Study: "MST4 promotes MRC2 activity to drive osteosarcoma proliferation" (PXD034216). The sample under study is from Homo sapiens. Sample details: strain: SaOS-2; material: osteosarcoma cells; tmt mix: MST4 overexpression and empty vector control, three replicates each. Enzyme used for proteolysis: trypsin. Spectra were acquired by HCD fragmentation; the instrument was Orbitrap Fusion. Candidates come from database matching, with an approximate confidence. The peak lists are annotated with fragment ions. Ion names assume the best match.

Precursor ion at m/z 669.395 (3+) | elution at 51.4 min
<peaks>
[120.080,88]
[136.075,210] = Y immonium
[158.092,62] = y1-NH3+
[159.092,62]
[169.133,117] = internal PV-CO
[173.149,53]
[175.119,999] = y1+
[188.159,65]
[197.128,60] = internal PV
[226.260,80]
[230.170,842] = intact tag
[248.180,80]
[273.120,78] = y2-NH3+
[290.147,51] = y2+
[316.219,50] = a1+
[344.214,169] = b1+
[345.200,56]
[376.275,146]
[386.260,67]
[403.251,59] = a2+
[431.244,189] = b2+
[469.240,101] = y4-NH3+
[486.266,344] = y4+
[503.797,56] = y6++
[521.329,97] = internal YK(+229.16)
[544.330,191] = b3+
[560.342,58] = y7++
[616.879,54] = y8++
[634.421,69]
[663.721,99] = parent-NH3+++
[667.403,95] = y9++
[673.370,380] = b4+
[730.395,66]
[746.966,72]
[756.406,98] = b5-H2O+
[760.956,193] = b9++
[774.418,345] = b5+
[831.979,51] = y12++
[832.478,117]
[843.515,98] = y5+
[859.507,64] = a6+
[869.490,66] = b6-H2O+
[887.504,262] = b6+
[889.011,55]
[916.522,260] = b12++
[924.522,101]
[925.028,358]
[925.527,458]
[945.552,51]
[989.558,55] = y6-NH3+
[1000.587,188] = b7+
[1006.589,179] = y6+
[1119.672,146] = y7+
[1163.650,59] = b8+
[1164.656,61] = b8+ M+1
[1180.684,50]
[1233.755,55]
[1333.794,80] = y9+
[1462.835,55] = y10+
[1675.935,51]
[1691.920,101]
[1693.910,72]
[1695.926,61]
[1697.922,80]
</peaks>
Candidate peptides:
  (+229.16)-NSLETLLYK(+229.16)PVDR, confident, 99%
Modified residues: a TMT 6/10/11-plex tag on the N-terminus and a TMT 6/10/11-plex tag on K9
Bond coverage: 11 of 12
Protein match: Breakpoint cluster region protein (BCR, P11274)
Measured neutral mass: 2005.163 Da
Stretches of unproven order: P10-V11